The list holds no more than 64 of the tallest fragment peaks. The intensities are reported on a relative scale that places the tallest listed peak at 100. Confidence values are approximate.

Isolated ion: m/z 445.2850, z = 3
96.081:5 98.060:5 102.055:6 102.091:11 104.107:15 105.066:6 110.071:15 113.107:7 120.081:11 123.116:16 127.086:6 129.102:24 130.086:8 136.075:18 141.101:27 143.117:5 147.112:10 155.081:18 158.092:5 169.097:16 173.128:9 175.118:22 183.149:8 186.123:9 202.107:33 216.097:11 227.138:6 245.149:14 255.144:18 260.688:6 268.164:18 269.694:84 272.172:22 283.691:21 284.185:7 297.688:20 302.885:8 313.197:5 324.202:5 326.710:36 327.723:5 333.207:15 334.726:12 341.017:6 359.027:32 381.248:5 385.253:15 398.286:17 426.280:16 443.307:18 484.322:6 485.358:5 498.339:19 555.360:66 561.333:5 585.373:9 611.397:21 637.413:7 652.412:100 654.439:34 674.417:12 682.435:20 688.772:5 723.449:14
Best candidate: RVGLK[Carbamidomethyl]APGIIPR
Confidence: 75%
Also possible: none of these (confidence 25%)
Fragment matches:
96.081 5 unknown
98.060 5 unknown
102.055 6 unknown
102.091 11 unknown
104.107 15 unknown
105.066 6 unknown
110.071 15 unknown
113.107 7 unknown
120.081 11 b(2)-17^2+
123.116 16 unknown
127.086 6 internal-PG-28
129.102 24 unknown
130.086 8 unknown
136.075 18 unknown
141.101 27 internal-AP-28
143.117 5 unknown
147.112 10 unknown
155.081 18 internal-PG
158.092 5 y(1)-17
169.097 16 internal-AP
173.128 9 unknown
175.118 22 y(1)
183.149 8 unknown
186.123 9 unknown
202.107 33 unknown
216.097 11 unknown
227.138 6 unknown
245.149 14 unknown
255.144 18 y(2)-17
260.688 6 unknown
268.164 18 internal-PGI
269.694 84 unknown
272.172 22 y(2)
283.691 21 unknown
284.185 7 unknown
297.688 20 b(5)-17^2+
302.885 8 unknown
313.197 5 b(3)
324.202 5 unknown
326.710 36 y(6)^2+
327.723 5 unknown
333.207 15 b(6)-17^2+
334.726 12 unknown
341.017 6 unknown
359.027 32 unknown
381.248 5 internal-PGII
385.253 15 y(3)
398.286 17 a(4)
426.280 16 b(4)
443.307 18 unknown
484.322 6 unknown
485.358 5 unknown
498.339 19 y(4)
555.360 66 y(5)
561.333 5 unknown
585.373 9 unknown
611.397 21 b(5)
637.413 7 unknown
652.412 100 y(6)
654.439 34 a(6)
674.417 12 unknown
682.435 20 b(6)
688.772 5 unknown
723.449 14 y(7)

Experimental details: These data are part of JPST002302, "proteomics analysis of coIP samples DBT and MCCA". Species sampled: Mus musculus. Sample details: genotype: wild type; treatment: IgG control pull-down. For digestion, trypsin was used. Instrument = Q Exactive; fragmentation = HCD.